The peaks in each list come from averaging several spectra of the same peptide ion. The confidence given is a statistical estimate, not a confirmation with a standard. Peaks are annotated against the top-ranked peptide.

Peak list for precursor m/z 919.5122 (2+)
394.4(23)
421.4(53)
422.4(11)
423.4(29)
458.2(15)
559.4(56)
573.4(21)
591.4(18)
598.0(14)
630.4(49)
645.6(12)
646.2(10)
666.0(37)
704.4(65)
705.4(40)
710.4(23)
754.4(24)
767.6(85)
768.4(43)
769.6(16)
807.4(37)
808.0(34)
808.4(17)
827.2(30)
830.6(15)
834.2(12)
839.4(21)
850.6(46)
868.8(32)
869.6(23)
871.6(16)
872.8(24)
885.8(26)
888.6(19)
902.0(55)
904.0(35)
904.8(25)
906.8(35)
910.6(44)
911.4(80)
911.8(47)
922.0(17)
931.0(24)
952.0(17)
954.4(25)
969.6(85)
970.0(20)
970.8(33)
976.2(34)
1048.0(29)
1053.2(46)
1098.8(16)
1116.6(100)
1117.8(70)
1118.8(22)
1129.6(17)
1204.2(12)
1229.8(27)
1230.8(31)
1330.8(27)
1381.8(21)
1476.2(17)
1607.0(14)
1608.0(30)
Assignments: 458.2 (y4), 559.4 (y5), 630.4 (y6), 767.6 (y7), 868.8 (y8), 969.6 (y9), 1116.6 (y10), 1229.8 (y11), 1330.8 (y12), 666.0 (y12²⁺), 807.4 (y15²⁺), 421.4 (b4), 1607.0 (b15), 591.4 (b6-H2O), 704.4 (b7-H2O), 910.6 (precursor-H2O²⁺), 911.4 (precursor-NH3²⁺), 422.4 (b4 iso1), 768.4 (y7 iso1)
Match: Q[-17.0265]LPVSTIFTTHATLLGR (0.99)
Chemical formula: C84H136N22O24
Theoretical neutral mass: 1837.0098 Da
Explained intensity: 43%

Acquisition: Taxon: Danio rerio. Fragmentation | CID. Low-resolution MS/MS; allow 0.5 m/z on fragment masses.